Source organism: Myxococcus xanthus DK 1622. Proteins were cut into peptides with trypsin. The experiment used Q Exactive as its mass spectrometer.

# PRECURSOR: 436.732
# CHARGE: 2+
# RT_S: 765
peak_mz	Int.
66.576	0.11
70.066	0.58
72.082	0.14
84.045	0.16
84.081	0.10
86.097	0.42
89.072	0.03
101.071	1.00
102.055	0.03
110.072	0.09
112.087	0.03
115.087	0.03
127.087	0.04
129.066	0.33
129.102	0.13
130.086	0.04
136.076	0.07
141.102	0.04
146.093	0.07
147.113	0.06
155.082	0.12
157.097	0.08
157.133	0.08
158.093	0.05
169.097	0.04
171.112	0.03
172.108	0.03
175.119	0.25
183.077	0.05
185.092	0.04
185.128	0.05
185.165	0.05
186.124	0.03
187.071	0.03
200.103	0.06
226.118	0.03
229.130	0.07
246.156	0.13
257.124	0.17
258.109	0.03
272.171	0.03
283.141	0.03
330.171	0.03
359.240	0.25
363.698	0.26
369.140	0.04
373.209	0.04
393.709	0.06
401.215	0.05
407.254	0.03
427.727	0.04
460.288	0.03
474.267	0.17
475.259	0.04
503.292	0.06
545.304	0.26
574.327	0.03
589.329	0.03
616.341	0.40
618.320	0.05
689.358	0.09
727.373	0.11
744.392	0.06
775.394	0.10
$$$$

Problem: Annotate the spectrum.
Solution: 175.119 (y1 +R); 246.156 (y2 +A); 359.240 (y3 +L); 474.267 (y4 +D); 545.304 (y5 +A); 616.341 (y6 +A); 744.392 (y7 +Q); 129.066 (b2 +GA); 257.124 (b3 +Q); 158.093 (y1-NH3); 727.373 (y7-NH3); 363.698 (y7-H2O²⁺); 101.071 (a2); 229.130 (a3); 427.727 (prec-H2O²⁺); 157.133 (int. LA-CO); 172.108 (int. AQ-CO); 185.128 (int. LA); 187.071 (int. AD); 200.103 (int. AQ); 258.109 (int. AAD); 84.045 (imm(Q-NH3)); 86.097 (imm(L/I)); 112.087 (imm(R-NH3))

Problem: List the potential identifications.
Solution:
1) GAQAADLAR	very strong

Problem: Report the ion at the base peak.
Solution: The identity of the m/z 101.071 peak is a2: the first 2 residues (GA), charge 1+, minus CO.

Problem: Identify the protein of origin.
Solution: Uncharacterized protein (MXAN_0193, Q1DFU8), residues 329 to 337.

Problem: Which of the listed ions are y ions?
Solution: y1, y2, y3, y4, y5, y6 and y7.

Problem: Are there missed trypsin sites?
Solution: No.